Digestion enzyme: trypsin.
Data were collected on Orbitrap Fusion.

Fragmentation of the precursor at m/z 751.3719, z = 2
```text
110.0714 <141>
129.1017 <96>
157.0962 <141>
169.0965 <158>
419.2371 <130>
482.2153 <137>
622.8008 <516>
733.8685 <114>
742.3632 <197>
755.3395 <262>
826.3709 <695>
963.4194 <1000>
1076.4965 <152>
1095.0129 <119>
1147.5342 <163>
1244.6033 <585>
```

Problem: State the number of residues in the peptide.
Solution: 14 amino acid residues.

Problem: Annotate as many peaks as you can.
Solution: 755.3395 y6, 826.3709 y7 +A, 963.4194 y8 +H, 482.2153 y8 2+, 1076.4965 y9 +I, 1147.5342 y10 +A, 1244.6033 y11 +P, 622.8008 y11 2+, 157.0962 b2 +GV, 129.1017 a2, 742.3632 parent-H2O 2+, 169.0965 int PA, 419.2371 int PAIH, 110.0714 Imm-H

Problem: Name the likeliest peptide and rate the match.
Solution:
1) GVTPAIHAYSESNR - 99%

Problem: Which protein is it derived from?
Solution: Glutamyl-tRNA(Gln) amidotransferase subunit C, chloroplastic/mitochondrial (GATC, A0A2K3DGR2), residues 82 to 95.

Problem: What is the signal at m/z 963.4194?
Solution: It is y8 at m/z 963.4194: the last 8 residues (HAYSESNR), charge 1+.